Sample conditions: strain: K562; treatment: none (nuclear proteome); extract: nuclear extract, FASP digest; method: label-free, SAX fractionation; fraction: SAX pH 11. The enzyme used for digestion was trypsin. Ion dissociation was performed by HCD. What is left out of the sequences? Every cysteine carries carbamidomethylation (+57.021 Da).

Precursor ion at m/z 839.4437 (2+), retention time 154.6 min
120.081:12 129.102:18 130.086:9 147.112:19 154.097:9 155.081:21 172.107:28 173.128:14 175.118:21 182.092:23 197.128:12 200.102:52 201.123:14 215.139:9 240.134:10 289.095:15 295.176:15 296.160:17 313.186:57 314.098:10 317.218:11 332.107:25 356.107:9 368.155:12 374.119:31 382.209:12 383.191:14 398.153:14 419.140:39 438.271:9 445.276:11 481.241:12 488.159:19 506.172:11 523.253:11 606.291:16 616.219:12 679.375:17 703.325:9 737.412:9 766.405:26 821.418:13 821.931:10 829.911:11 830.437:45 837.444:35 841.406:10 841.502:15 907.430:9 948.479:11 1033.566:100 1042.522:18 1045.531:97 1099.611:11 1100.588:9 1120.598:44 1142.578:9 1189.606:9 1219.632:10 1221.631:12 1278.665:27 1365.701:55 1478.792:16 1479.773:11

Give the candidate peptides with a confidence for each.
QAISGTSPVASSFQGIK - near certain

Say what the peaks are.
1033.566: y10, 313.186: b3, 1365.701: y14, 200.102: b2, 830.437: p-H2O++, 1120.598: y11, 837.444: y8, 172.107: a2, 1278.665: y13, 766.405: y7, 182.092: b2-H2O, 147.112: y1, 129.102: y1-H2O, 679.375: y6, 296.160: b3-NH3, 1478.792: y15, 295.176: b3-H2O, 201.123: IS internal, 173.128: IS-CO internal, 383.191: b4-NH3, 197.128: PV internal, 120.081: F immonium, 382.209: b4-H2O, 445.276: y4, 317.218: y3, 130.086: y1-NH3

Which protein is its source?
Breast cancer type 2 susceptibility protein (BRCA2, P51587), residues 486 to 502.

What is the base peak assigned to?
m/z 1033.566: y10, the last 10 residues (PVASSFQGIK), charge 1+.